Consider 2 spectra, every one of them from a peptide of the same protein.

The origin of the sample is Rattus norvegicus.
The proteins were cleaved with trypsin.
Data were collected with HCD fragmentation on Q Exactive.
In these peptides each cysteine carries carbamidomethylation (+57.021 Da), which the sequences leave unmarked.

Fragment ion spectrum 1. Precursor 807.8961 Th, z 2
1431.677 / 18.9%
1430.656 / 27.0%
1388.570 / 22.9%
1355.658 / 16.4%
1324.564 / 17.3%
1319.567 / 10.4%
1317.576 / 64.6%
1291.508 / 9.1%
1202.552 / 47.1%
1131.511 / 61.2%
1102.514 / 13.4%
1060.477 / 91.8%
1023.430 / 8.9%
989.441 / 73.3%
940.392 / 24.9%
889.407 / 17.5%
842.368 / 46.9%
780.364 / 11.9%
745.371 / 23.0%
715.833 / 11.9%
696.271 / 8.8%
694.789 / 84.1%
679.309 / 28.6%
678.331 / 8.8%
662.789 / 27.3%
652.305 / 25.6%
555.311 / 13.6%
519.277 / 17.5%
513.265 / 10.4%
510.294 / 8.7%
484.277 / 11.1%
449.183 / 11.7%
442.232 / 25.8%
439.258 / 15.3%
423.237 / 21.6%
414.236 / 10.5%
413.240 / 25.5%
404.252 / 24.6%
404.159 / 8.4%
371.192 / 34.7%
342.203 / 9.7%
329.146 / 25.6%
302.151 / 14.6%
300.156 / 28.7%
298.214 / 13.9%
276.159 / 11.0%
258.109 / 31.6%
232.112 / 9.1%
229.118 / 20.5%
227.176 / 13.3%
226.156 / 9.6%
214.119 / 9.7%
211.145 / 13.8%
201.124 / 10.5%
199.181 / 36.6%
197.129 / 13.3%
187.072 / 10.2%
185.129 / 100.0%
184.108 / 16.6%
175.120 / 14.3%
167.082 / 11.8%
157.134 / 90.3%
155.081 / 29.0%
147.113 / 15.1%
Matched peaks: 147.113 is y1; 157.134 is a2; 185.129 is b2; 187.072 is internal DA; 201.124 is internal LD-CO; 214.119 is internal AAA; 229.118 is internal LD; 258.109 is internal DAA; 276.159 is y2; 298.214 is b3; 300.156 is internal LDA; 329.146 is internal DAAA; 342.203 is internal LLD; 371.192 is internal LDAA; 404.159 is internal CDK; 404.252 is y3; 413.240 is b4; 484.277 is b5; 519.277 is y4; 555.311 is b6; 679.309 is y5; 715.833 is y12^2; 842.368 is y6; 989.441 is y7; 1060.477 is y8; 1131.511 is y9; 1202.552 is y10; 1317.576 is y11; 1430.656 is y12
Putative peptide: ALLDAAAFYCDKEK
Assignment confidence: confident, 99%
Further peaks fit a co-eluting peptide: IIPGFM(+15.99)CQGGDFTR (2+, m/z 807.87): 175.120 is y1; 227.176 is b2; 423.237 is y3; 652.305 is y6; 780.364 is y7; 940.392 is y8; 1388.570 is y12

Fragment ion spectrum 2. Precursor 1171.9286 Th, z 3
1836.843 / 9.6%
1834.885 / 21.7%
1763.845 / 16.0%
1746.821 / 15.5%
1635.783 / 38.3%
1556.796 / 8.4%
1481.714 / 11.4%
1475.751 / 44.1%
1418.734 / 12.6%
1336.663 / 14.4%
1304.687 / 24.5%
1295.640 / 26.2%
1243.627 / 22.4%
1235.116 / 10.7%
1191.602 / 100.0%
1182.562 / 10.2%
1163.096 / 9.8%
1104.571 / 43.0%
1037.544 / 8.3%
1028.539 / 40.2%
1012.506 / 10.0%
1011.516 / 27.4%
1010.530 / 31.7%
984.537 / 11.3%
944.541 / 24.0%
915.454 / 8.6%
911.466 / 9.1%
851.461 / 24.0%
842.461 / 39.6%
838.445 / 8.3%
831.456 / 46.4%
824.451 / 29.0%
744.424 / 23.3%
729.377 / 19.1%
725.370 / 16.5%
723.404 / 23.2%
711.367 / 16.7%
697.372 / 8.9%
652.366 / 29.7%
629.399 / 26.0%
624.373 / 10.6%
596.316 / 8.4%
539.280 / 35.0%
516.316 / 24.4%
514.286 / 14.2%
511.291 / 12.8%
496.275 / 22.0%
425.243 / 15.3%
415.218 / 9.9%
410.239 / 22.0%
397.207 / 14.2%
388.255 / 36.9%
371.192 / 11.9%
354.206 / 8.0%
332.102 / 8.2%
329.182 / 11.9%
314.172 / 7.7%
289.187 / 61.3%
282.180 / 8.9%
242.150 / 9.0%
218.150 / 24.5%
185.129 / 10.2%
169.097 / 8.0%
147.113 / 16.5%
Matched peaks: 147.113 is y1; 169.097 is internal PA; 185.129 is b2; 218.150 is y2; 242.150 is internal QL; 282.180 is internal PAL; 289.187 is y3; 314.172 is b3; 329.182 is internal SQL; 332.102 is internal CGN; 371.192 is internal LQE; 388.255 is y4; 397.207 is b4-H2O; 410.239 is internal PALQ; 415.218 is b4; 496.275 is b5-H2O; 514.286 is b5; 516.316 is y5; 539.280 is internal PALQE; 629.399 is y6; 652.366 is internal PALQEL; 711.367 is b7-H2O; 729.377 is b7; 744.424 is y7; 824.451 is b8-H2O; 831.456 is y8; 842.461 is b8; 944.541 is y9; 1010.530 is b9-H2O; 1011.516 is b9-NH3; 1028.539 is b9; 1104.571 is y10; 1191.602 is y11; 1235.116 is y23-NH3^2; 1243.627 is y23^2; 1304.687 is y12; 1336.663 is y24^2; 1418.734 is y13; 1475.751 is y14; 1635.783 is y15; 1746.821 is y16-NH3; 1763.845 is y16; 1834.885 is y17
Putative peptide: LAETVSQLWPALQELAQCGNLSCLSDLQVAAK
Assignment confidence: confident, 99%

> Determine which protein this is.
Formimidoyltransferase-cyclodeaminase (Ftcd, O88618).

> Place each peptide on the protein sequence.
ALLDAAAFYCDKEK (277-290), LAETVSQLWPALQELAQCGNLSCLSDLQVAAK (454-485).

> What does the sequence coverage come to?
9% of the protein: 46 of 541 residues.